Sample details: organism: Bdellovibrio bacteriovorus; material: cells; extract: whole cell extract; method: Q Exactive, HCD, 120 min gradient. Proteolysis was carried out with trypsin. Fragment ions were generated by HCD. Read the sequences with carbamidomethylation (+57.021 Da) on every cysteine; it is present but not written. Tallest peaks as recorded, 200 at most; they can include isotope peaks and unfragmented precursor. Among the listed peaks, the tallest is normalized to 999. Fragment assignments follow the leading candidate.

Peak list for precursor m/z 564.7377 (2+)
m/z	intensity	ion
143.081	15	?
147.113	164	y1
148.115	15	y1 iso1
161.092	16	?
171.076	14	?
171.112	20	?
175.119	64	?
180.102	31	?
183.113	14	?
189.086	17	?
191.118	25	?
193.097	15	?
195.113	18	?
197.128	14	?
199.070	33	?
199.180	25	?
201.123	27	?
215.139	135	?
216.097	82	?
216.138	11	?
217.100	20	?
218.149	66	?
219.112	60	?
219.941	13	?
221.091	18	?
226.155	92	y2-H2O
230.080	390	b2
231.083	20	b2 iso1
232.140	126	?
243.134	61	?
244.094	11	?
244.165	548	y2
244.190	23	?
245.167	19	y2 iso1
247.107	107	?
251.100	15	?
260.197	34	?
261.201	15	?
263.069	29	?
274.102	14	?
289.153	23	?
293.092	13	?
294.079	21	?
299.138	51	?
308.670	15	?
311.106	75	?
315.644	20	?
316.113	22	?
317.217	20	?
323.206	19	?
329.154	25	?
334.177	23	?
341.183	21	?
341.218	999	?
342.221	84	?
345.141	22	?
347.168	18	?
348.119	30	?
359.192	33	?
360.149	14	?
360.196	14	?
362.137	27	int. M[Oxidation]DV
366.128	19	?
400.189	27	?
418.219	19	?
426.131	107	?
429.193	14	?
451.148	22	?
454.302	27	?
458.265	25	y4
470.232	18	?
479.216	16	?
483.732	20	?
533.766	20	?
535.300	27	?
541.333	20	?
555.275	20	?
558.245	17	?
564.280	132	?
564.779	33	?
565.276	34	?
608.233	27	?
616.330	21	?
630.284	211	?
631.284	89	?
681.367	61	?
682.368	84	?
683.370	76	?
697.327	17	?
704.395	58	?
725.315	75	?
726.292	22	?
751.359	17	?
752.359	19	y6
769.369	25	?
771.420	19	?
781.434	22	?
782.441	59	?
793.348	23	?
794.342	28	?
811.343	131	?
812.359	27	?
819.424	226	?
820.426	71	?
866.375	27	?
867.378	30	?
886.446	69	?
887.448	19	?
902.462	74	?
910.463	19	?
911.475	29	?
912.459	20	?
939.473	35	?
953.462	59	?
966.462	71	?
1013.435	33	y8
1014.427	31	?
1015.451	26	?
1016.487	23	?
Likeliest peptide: DNM[Oxidation]FM[Oxidation]DVPK (confidence 0.98)
Monoisotopic mass: 1127.4627 Da
Precursor mass error: -1.7 ppm
Matched intensity: 20%
Measured neutral mass: 1127.461 Da
Probable co-eluting peptide: YM[Oxidation]DYSLPPK (2+), giving b2 = 311.11 | y3 = 341.22 | b3 = 426.13 | y4 = 454.30 | y5 = 541.33 | y6 = 704.40 | y7 = 819.42 | y8 = 966.46